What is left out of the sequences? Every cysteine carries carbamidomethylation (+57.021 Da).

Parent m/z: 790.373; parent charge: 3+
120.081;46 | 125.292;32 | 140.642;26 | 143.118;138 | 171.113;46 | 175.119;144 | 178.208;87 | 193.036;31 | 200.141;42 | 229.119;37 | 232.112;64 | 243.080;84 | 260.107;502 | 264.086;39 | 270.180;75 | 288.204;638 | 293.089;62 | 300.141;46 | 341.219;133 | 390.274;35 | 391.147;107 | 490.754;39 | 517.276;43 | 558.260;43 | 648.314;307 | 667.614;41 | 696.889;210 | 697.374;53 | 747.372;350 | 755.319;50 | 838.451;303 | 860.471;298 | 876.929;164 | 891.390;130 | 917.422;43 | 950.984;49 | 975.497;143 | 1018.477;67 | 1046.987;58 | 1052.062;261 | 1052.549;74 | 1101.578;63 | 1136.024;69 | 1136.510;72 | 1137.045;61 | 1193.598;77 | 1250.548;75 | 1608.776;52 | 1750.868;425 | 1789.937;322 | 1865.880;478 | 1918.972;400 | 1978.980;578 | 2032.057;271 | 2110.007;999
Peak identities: 175.119 is y1 +R | 288.204 is y2 +I | 517.276 is y4 +ND | 648.314 is y5 +M | 860.471 is y7 +IV | 975.497 is y8 +D | 1193.598 is y10 +AF | 1750.868 is y15 | 1865.880 is y16 +D | 1978.980 is y17 +L | 2110.007 is y18 +M | 260.107 is b2 +VC | 391.147 is b3 +M | 755.319 is b13++ | 1046.987 is y18-NH3++ | 232.112 is a2 | 229.119 is internal LD | 120.081 is immonium F
Candidate: VCMLDGTRQDAFDIVMNDIR
Estimated probability: 99%
Mods: only the fixed ones; Calculated mass: 2368.0974 Da; Matched intensity: 55%; Backbone bonds with an ion: 11 of 19; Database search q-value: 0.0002; Organism: Trichoplusia ni; Precursor neutral mass: 2368.097 Da

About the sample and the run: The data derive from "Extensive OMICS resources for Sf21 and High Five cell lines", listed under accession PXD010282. Organisms in this study: Spodoptera frugiperda and Trichoplusia ni. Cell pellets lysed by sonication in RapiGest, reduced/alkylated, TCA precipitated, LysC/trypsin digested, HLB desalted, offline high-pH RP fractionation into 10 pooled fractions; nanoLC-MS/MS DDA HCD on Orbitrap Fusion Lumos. Sample details: strain: High Five; material: cells; extract: tryptic peptides, high pH reversed-phase prefractionated; method: MaxQuant Andromeda peak list, HCD FTMS. Digestion was done with trypsin. The peak lists were processed by MaxQuant, which moves fragments of known charge to their 1+ m/z.